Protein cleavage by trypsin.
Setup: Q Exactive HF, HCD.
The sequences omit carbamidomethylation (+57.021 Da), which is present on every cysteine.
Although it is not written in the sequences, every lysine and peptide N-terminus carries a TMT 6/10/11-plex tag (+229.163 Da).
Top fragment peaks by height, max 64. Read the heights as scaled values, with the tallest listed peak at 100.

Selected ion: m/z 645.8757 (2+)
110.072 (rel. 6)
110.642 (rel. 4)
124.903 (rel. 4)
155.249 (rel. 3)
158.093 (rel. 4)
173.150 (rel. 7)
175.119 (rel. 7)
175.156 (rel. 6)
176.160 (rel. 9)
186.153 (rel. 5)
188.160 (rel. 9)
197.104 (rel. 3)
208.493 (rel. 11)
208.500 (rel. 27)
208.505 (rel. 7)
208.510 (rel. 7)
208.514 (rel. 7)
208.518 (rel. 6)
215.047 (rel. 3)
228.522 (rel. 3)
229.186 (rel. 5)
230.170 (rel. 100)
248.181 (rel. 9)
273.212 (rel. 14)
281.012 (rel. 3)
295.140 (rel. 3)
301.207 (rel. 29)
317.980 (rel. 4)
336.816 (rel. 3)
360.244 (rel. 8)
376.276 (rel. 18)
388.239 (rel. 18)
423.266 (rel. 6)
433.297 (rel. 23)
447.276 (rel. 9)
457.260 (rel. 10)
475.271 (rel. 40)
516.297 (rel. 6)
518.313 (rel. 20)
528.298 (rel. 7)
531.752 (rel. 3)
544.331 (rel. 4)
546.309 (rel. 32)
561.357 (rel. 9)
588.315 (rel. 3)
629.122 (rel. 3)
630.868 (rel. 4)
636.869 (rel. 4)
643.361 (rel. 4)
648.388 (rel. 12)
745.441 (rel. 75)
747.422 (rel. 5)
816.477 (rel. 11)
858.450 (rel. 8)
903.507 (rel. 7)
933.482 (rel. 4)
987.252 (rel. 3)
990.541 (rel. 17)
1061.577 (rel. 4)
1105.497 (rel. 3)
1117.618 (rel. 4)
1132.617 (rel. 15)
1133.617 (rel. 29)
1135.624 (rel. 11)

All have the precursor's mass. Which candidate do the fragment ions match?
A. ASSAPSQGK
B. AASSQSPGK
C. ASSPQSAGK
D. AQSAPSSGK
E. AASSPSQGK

A fits best.

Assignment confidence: 99%
Assigned peaks:
230.170 → intact tag
745.441 → y(5)
475.271 → b(3)
546.309 → b(4)
301.207 → b(1)
433.297 → y(2)
518.313 → a(4)
376.276 → y(1)
388.239 → b(2)
990.541 → y(8)
273.212 → a(1)
648.388 → y(4)
816.477 → y(6)
457.260 → b(3)-18
447.276 → a(3)
561.357 → y(3)
858.450 → b(7)
360.244 → a(2)
528.298 → b(4)-18
903.507 → y(7)
544.331 → y(3)-17
636.869 → p-18^2
643.361 → b(5)